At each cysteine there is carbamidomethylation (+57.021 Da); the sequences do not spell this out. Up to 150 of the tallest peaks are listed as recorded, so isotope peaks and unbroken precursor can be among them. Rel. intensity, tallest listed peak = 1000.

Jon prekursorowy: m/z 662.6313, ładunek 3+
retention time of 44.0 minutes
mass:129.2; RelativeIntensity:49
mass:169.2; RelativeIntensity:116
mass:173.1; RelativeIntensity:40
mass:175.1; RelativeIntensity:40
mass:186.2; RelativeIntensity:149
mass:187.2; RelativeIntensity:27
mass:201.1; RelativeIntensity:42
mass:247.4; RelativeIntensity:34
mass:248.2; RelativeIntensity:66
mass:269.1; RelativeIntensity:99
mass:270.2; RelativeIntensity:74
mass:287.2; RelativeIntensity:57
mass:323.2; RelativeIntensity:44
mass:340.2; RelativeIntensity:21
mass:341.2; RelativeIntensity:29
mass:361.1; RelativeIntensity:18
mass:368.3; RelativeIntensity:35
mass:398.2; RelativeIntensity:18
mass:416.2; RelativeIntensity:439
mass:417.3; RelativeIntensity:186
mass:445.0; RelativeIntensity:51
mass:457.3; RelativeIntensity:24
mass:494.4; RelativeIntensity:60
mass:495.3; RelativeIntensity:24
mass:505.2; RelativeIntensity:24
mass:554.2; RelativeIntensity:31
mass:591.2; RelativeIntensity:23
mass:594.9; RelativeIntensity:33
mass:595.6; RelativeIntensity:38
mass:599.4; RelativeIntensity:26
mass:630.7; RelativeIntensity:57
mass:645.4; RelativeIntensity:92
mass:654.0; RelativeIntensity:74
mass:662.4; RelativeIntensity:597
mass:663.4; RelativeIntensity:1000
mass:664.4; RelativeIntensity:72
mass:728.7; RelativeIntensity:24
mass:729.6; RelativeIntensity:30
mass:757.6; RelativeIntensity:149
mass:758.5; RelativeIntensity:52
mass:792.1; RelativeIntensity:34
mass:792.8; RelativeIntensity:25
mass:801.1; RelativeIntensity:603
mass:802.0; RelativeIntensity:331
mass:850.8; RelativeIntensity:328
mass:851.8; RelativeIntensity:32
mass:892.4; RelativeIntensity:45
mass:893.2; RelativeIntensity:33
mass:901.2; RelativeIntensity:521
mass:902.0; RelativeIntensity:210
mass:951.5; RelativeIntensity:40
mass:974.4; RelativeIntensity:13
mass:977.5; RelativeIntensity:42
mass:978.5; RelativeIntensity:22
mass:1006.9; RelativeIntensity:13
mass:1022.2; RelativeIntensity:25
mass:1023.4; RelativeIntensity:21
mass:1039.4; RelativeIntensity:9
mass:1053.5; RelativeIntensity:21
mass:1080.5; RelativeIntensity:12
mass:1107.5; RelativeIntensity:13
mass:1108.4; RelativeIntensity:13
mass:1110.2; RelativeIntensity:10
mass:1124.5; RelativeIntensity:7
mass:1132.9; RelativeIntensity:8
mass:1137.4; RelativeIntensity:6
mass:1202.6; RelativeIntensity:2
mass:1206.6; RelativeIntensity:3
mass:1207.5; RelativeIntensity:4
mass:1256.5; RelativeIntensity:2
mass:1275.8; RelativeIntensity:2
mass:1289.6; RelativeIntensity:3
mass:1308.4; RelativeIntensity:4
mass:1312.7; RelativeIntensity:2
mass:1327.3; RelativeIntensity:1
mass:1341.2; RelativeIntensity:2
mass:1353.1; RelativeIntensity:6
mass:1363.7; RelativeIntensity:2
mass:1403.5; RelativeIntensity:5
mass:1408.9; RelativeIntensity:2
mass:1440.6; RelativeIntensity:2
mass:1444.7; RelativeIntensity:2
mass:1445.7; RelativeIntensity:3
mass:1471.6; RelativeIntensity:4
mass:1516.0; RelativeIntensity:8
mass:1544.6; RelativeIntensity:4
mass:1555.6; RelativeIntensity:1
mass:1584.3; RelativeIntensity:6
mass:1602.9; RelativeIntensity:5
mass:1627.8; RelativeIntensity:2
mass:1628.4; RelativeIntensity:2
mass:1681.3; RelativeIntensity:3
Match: GQTVSGECQGEMLDYRR
Estimated probability: 0.99
Mods: only the fixed ones
Formula: C79H128N26O30S2
Precursor mass error: -0.5 ppm
Cleavages seen: 6 of 16
Protein match: Golgi apparatus protein 1 (glg1a, A0A8M1PU45)
Species: Danio rerio
Residues whose order the peaks leave open: G1-Q2, G6-D14, Y15-R16
Assigned peaks: 169.2 is b2-17, 175.1 is y1, 186.2 is b2, 269.1 is b3-18, 287.2 is b3, 368.3 is b4-18, 494.4 is y3, 495.3 is y3 13C, 757.6 is y12^2+, 792.1 is y13-18^2+, 801.1 is y13^2+, 850.8 is y14^2+, 901.2 is y15^2+

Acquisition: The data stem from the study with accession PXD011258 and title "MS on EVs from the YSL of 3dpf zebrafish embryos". Sampled organism(s): Danio rerio. The sample: material: extracellular vesicles. Peptides were generated by digestion with trypsin. The spectra come from LTQ Orbitrap, and fragmentation was by HCD. Fragment tolerance: 0.5 m/z.